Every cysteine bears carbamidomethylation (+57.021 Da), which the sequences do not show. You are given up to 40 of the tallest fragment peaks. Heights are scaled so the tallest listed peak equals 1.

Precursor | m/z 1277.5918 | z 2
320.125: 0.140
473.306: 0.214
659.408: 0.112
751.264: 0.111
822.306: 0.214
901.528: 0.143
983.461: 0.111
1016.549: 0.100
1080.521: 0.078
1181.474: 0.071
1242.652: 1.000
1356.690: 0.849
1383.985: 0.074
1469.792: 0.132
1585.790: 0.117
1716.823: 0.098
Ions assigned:
473.306  y(4)
659.408  y(6) +SV
901.528  y(8) +IE
1016.549  y(9) +D
1242.652  y(11) +PE
1356.690  y(12) +N
1469.792  y(13) +I
320.125  b(3) +GFD
751.264  b(7)-NH3
822.306  b(8)-NH3
1181.474  b(11)-NH3
ID: GFDYGNNAMDINPEDIESVNVLK
Confidence: 90%
PTMs: none | Chemical formula: C110H168N28O40S | Theoretical neutral mass: 2553.1693 Da | Matched intensity: 87% | Bonds covered: 8 of 22 | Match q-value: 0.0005 | From protein: SusC-like TonB-dependent receptor (Fjoh_0403, A5FMY7) | Protein positions: 207-229 | Organism: Flavobacterium johnsoniae

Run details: Taxonomy: Flavobacterium johnsoniae. Experimental condition: strain: CJ1827 (streptomycin-resistant derivative of ATCC 17061); material: cell lysate; medium: Casitone Yeast Extract (CYE); extract: anti-GFP co-immunoprecipitation after DSSO cross-linking. Cleavage enzyme: trypsin. Mass spectrometer: Q Exactive Plus. Fragment m/z values are singly charged equivalents where a charge could be assigned, and as recorded otherwise.